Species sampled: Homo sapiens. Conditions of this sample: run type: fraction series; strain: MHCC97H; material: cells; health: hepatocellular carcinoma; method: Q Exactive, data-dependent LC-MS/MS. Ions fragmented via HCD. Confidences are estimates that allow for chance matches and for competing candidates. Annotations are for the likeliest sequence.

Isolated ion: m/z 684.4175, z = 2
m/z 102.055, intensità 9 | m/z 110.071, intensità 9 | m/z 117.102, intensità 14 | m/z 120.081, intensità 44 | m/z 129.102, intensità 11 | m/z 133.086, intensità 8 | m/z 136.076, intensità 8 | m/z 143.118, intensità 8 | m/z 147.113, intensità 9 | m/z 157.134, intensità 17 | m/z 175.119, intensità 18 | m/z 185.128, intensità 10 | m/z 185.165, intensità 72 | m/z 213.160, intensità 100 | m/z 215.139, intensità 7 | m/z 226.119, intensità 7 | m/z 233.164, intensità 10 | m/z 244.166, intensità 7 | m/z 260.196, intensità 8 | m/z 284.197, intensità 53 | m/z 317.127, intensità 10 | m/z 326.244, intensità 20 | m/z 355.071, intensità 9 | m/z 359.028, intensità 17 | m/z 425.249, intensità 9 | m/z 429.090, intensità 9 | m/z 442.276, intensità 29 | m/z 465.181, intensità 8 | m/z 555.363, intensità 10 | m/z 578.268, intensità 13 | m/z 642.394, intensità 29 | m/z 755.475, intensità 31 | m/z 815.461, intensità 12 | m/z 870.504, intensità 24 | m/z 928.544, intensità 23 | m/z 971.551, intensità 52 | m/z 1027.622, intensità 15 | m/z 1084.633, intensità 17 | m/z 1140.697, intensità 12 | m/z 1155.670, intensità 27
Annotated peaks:
157.134 int(LA-CO)
175.119 y1
185.128 int(LA)
185.165 a2
213.160 b2
215.139 int(IT)
284.197 b3
425.249 y4-NH3
442.276 y4
555.363 y5
642.394 y6
755.475 y7
870.504 y8
971.551 y9
1084.633 y10
1155.670 y11
Best hit: VLAITDLSLPLGR - 0.99
Modified residues: none | Molecular formula: C62H110N16O18 | Calculated monoisotopic mass: 1366.8184 Da | Share of listed intensity explained: 63% | Cleavages seen: 9 of 12 | Protein match: Mediator of RNA polymerase II transcription subunit 24 (MED24, O75448) | Location: 967-979 | Order not fixed by the main ion series: V1-L2, P10-G12